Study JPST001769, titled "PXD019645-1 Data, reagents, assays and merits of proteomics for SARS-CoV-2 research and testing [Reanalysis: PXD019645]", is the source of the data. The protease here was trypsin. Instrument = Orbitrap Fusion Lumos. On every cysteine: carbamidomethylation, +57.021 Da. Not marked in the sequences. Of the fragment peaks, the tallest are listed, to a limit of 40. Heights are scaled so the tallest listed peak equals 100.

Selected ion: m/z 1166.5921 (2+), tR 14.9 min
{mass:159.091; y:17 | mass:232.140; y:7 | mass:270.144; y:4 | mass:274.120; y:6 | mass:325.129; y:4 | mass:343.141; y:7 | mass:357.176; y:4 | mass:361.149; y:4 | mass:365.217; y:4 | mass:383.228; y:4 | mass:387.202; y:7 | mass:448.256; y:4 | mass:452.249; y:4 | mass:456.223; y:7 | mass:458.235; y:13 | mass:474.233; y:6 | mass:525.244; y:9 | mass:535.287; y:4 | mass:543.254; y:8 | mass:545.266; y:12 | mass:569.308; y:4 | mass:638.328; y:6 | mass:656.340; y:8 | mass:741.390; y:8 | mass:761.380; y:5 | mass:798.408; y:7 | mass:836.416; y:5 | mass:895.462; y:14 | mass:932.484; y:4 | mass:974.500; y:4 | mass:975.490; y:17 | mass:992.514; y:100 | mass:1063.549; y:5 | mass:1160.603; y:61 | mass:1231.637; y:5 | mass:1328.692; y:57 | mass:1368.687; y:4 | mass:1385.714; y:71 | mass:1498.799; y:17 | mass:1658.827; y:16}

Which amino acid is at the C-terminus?
Arginine, written R.

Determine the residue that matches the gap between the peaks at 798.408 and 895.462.
Delta = 97.054; match: proline (P) (residue mass 97.053).

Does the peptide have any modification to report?
Nope.

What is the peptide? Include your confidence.
SLWSSLCLGPAPAPPGPVSPEGR (almost certain)

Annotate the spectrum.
{"159.091": "immonium W", "232.140": "y2", "274.120": "int. WS", "343.141": "int. WSS-H2O", "361.149": "int. WSS", "387.202": "b3", "448.256": "int. PPGPV", "456.223": "b4-H2O", "458.235": "y4", "474.233": "b4", "535.287": "int. PPGPVS", "543.254": "b5-H2O", "545.266": "y5", "656.340": "b6-H2O", "741.390": "y7", "798.408": "y8", "895.462": "y9", "974.500": "y10-H2O", "975.490": "y10-NH3", "992.514": "y10", "1063.549": "y11", "1160.603": "y12", "1231.637": "y13", "1328.692": "y14", "1368.687": "y15-NH3", "1385.714": "y15", "1498.799": "y16", "1658.827": "y17"}

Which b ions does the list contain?
b3 and b4.

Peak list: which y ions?
y2, y4, y5, y7, y8, y9, y10, y11, y12, y13, y14, y15, y16 and y17.